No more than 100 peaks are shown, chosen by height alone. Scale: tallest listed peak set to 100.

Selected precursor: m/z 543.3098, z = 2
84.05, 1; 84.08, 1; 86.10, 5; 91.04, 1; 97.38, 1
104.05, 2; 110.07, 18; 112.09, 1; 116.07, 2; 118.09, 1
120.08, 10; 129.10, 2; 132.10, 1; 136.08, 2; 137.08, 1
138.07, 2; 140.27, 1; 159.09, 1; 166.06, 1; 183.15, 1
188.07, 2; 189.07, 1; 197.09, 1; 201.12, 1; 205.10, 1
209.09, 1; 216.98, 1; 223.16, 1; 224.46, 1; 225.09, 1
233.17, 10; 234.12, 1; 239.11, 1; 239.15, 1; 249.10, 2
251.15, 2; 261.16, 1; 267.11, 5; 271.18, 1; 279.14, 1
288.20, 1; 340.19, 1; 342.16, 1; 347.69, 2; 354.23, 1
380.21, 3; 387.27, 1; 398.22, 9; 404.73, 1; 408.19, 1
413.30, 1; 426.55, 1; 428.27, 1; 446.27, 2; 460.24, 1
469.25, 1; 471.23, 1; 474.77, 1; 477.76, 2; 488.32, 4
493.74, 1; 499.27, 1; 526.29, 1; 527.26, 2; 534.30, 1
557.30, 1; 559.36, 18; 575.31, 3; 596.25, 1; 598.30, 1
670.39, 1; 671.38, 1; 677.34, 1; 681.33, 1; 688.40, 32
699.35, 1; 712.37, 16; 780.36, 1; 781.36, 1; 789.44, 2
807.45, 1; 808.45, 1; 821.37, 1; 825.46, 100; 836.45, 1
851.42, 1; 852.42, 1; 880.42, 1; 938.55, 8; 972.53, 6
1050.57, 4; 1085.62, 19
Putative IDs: {"FLHEATVRL": "almost certain"}
Theoretical neutral mass: 1084.6029 Da
Precursor error: +1.9 ppm
Matched intensity: 75%
Bonds covered: 8 of 8
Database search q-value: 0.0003
Protein match: Sterol regulatory element-binding protein 2 (SREBF2, Q12772)
Protein positions: 1033-1041
Protein's organism: Homo sapiens
Peak assignments:
y7 825.46
y6 688.40
y5 559.36
Imm-H 110.07
a2 233.17
Imm-F 120.08
b3 398.22
y8 938.55
Imm-L/I 86.10
internal HE 267.11
y4 488.32
b3-18 380.21
internal LH 251.15
b4 527.26
b8(2+) 477.76
internal HE-18 249.10
y7-18 807.45
internal HE-28 239.11
b2 261.16
y1 132.10
y3 387.27
y6-18 670.39
parent-18(2+) 534.30
b5 598.30
y2 288.20
y2-17 271.18
b8-17(2+) 469.25
internal ATVR 428.27
internal LH-28 223.16
a4 499.27
y7-18 M+1 808.45
b6-18 681.33
internal TV 201.12
b6 699.35
Imm-E-18 84.05
Imm-R-17 112.09

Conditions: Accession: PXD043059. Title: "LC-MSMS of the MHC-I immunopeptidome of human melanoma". Organism(s): Homo sapiens. Sample preparation did not include digestion with a protease. Note that the instrument was orbitrap.